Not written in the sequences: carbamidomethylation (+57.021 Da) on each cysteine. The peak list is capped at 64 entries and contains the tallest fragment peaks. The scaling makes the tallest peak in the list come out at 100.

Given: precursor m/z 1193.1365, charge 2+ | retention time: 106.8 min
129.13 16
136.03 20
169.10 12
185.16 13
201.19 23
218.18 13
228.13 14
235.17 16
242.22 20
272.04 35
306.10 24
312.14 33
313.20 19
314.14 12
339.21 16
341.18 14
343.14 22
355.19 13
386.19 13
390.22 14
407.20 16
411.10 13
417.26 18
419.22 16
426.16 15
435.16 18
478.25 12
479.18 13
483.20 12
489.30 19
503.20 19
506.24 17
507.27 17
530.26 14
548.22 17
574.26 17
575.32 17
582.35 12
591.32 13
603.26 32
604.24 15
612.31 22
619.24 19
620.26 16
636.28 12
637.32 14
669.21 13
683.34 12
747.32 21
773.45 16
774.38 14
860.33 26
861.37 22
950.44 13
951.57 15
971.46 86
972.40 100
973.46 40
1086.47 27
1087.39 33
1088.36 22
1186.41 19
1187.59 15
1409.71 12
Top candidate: AEAYALQLLNLVDPTGINAEAAK (confidence 99%)
Mods: none | Calculated mass: 2384.2587 Da | Bond coverage: 13 of 22 | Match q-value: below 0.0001 | Protein: Putative virion structural protein 22 (SPN3US_0218, G5DEW1) | Residues: 11-33 | Observed mass: 2384.258 Da
Annotated peaks:
* 218.18 = y2
* 489.30 = y5
* 603.26 = y6
* 773.45 = y8
* 971.46 = y10
* 1086.47 = y11
* 272.04 = b3
* 435.16 = b4
* 506.24 = b5
* 619.24 = b6
* 747.32 = b7
* 860.33 = b8
* 1087.39 = b10
* 129.13 = y1-H2O
* 407.20 = a4
* 478.25 = a5
* 591.32 = a6
* 136.03 = imm. Y
* 604.24 = y6 M+1
* 1088.36 = b10 M+1

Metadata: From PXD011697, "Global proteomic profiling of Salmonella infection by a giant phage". Sampled organism(s): Salmonella phage SPN3US. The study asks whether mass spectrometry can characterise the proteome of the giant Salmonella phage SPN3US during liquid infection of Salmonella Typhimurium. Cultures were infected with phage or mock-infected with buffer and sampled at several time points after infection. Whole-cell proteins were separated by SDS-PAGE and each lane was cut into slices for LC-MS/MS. Cells pelleted, boiled in SDS buffer, separated on 12% SDS-PAGE, each lane cut into six slices, reduced (TCEP), alkylated (iodoacetamide), trypsin digested in gel; HPLC-ESI-MS/MS on Orbitrap Fusion Lumos. Recorded for this sample: material: cells; medium: M9CA medium with glucose. Protease for the digest: trypsin. Recorded on Orbitrap Fusion Lumos. MS2 resolution: low (0.5 m/z tolerance).